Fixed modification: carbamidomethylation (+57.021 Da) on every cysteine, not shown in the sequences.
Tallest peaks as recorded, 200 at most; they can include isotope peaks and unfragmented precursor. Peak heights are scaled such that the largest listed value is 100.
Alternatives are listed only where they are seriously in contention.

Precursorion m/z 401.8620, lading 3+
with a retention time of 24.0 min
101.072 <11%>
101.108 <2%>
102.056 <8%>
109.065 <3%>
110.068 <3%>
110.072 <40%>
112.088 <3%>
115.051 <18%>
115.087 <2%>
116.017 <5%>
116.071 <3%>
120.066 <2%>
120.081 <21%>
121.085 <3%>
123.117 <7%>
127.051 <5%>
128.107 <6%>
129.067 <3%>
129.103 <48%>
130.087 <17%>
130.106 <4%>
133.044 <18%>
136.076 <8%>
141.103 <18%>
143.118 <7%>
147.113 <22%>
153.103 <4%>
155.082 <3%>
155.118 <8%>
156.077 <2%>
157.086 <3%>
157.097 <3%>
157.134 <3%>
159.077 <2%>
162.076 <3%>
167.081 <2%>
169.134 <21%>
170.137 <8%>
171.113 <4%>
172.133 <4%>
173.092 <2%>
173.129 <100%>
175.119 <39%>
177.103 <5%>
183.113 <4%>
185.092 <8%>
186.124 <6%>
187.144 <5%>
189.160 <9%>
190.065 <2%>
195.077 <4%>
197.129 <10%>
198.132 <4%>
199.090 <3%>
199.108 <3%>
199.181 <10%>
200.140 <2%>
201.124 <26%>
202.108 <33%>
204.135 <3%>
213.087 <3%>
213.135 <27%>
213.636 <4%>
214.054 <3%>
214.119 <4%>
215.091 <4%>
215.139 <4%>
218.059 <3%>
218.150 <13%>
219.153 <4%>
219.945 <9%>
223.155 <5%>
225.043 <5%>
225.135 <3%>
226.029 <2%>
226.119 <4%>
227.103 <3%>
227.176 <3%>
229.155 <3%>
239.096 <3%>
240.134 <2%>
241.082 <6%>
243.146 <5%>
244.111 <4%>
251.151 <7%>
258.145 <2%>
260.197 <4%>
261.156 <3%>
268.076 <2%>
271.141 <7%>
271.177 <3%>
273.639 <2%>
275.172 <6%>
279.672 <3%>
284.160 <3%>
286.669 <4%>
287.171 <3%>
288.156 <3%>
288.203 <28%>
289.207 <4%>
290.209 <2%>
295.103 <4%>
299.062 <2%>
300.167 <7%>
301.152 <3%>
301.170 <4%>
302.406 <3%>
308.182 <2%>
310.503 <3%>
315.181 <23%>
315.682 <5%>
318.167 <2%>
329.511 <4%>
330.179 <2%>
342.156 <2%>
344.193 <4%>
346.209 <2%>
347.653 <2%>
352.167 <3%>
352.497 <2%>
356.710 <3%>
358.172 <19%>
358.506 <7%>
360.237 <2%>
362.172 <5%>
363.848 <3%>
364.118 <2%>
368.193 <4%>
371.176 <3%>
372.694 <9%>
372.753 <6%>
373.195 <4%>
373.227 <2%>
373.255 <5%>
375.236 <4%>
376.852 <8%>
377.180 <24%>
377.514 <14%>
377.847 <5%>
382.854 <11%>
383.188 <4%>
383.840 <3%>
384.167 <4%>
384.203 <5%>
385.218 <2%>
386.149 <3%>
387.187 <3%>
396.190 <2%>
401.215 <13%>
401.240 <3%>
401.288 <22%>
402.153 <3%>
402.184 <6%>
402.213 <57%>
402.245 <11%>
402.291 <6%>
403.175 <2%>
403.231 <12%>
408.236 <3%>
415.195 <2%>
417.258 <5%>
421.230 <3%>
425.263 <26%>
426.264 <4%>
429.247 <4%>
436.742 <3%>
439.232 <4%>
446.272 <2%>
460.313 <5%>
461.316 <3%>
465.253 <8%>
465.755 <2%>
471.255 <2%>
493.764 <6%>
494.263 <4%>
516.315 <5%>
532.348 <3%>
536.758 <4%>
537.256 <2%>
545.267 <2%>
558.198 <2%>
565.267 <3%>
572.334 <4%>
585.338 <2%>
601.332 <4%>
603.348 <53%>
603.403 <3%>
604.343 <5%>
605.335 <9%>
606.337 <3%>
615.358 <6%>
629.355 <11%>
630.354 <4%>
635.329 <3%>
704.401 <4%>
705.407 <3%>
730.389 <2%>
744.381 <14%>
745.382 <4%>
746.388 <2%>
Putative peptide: CGK(+114.04)DGFHIR
Reliability: 99%
Mods: a diglycine remnant of ubiquitin on K3
Mass error: +2.2 ppm
Intensity explained: 23%
Bond coverage: 7 of 8
Residues the ladder does not order: C1-G2
Assignments: 110.072 immonium H, 175.119 y1, 288.203 y2, 213.135 y3(2+), 425.263 y3, 315.181 y5(2+), 120.081 immonium F, 133.044 a1, 744.381 y6, 629.355 y5, 372.694 y6(2+), 493.764 y7(2+), 315.682 y5(2+) M+1, 286.669 y4(2+), 213.636 y3(2+) M+1, 289.207 y2 M+1, 373.195 y6(2+) M+1, 494.263 y7(2+) M+1, 745.382 y6 M+1, 630.354 y5 M+1, 426.264 y3 M+1, 572.334 y4, 329.511 y7(3+), 271.177 y2-17, 287.171 y4(2+) M+1, 121.085 immonium F M+1, 218.059 b2, 112.088 immonium R-17, 408.236 y3-17, 415.195 internal GK(+114.04)D, 746.388 y6 M+2, 396.190 p-17(3+), 190.065 a2, 558.198 b4-17, 342.156 internal GFH

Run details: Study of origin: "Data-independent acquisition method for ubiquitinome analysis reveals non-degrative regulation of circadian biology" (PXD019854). Sample organism: Homo sapiens. Sample details: strain: U2OS; material: cells; treatment: MG132 (proteasome inhibitor); dose: 10 µM; time: 4 h; medium: DMEM with 10% fetal bovine serum; extract: diGly (K-ε-GG) antibody enrichment; fraction: pool P1. The protein sample was treated with trypsin for digestion. Acquired on Q Exactive with HCD.